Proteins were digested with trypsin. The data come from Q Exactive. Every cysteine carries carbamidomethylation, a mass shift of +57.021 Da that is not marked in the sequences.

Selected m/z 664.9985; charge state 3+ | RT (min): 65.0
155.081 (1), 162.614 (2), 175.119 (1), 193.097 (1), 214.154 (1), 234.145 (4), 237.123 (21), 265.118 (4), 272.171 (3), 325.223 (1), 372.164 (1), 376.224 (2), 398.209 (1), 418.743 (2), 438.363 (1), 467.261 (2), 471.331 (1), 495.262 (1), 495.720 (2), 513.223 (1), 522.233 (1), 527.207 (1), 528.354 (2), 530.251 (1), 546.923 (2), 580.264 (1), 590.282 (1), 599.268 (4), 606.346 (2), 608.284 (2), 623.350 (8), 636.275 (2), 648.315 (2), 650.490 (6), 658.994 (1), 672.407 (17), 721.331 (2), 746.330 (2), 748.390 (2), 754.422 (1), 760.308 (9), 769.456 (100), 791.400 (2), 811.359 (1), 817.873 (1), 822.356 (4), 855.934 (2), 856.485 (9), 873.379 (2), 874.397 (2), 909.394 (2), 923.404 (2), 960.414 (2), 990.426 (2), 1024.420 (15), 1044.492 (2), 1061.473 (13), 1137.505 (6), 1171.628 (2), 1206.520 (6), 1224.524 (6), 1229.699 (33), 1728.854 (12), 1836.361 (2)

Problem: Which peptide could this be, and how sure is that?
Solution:
1) TYFSHWSDLSPGSGPVKK, 99%

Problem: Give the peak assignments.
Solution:
- y4, 471.331
- y5, 528.354
- y7, 672.407
- y8, 769.456
- y9, 856.485
- y12, 1171.628
- y15++, 791.400
- y16, 1728.854
- b2, 265.118
- b5, 636.275
- b6, 822.356
- b7, 909.394
- b8, 1024.420
- b9, 1137.505
- b10, 1224.524
- y8-H2O++, 376.224
- y16-H2O++, 855.934
- b10-H2O, 1206.520
- a2, 237.123
- a5, 608.284
- prec-H2O+++, 658.994
- int PG, 155.081
- int PVK, 325.223
- int FSH, 372.164

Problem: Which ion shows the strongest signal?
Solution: Identity of m/z 769.456: y8 - the last 8 residues (PGSGPVKK), charge 1+.

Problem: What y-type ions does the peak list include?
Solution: y4, y5, y7, y8, y9, y12, y15 and y16.

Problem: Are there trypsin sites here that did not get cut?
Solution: 1 left uncut: after K17.